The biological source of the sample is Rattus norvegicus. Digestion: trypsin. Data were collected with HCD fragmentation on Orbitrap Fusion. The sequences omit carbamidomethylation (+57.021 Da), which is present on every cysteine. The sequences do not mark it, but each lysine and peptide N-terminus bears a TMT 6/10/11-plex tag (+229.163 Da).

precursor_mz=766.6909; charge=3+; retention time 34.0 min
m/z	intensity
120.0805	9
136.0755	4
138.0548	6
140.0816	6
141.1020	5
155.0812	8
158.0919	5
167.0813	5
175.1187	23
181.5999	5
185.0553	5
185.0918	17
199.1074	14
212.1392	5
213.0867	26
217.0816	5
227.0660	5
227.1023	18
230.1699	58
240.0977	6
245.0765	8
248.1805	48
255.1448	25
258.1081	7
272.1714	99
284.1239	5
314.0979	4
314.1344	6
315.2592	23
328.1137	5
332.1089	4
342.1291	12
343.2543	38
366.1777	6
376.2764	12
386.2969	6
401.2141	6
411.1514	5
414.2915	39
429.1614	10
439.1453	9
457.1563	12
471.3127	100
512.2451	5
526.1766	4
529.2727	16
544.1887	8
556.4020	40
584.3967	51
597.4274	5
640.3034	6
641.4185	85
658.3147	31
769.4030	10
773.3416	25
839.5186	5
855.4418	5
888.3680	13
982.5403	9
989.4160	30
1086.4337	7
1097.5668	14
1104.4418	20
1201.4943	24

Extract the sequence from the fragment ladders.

The precursor sits at m/z 766.6909 with charge 3+, so the neutral mass is 2297.051 Da.

y series | from C-terminus | start H2O + H+ (19.018):
y1 175.1187: +156.1009 = R
y2 272.1714: +97.0527 = P
y3 401.2141: +129.0427 = E
y4 529.2727: +128.0586 = Q
y5 658.3147: +129.0420 = E
y6 773.3416: +115.0269 = D
y7 888.3680: +115.0264 = D
y8 989.4160: +101.0480 = T
y9 1104.4418: +115.0258 = D
y10 1201.4943: +97.0525 = P
From the final y ion to the full peptide (MH+): 1096.56 = unidentified residues

The b series goes from the N-terminus, and its starting value is a proton (1.007):
b1 343.2543: +342.2470 = L/I with the terminal +229.16
b2 414.2915: +71.0372 = A
b3 471.3127: +57.0212 = G
b4 584.3967: +113.0840 = L/I
b5 641.4185: +57.0218 = G
b? 982.5403: +341.1218 = unidentified residues
b? 1097.5668: +115.0265 = D

These steps get as far as LAGLG[gap 341.1218]DPDTDDEQEPR, leaving the gaps open. Mass does not tell L from I, so L stands for either.

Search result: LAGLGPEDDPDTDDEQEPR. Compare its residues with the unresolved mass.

Gap 341.1218 -> PED (341.122)
Total: 2297.050 Da calculated, 2297.051 Da from the precursor.

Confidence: 99%
Labelled peaks: y1 (175.1187); y2 (272.1714); y3 (401.2141); y4 (529.2727); y5 (658.3147); y6 (773.3416); y7 (888.3680); y8 (989.4160); y9 (1104.4418); y10 (1201.4943); b1 (343.2543); b2 (414.2915); b3 (471.3127); b4 (584.3967); b5 (641.4185); b8 (982.5403); b9 (1097.5668); y1-17 (158.0919); y2-17 (255.1448); y4-17 (512.2451); y5-18 (640.3034); y9-18 (1086.4337); a1 (315.2592); a2 (386.2969); a4 (556.4020); int GP (155.0812); int DP-28 (185.0918); int PE-28 (199.1074); int DP (213.0867); int DT (217.0816); int ED-18 (227.0660); int PE (227.1023); int EQ-18 (240.0977); int ED (245.0765); int EQ (258.1081); int GPE (284.1239); int DTD-18 (314.0979); int PDT (314.1344); int DDP (328.1137); int DTD (332.1089); int PED (342.1291); int DPDT (429.1614); int PEDD (457.1563); int PDTDD (544.1887); whole tag (230.1699)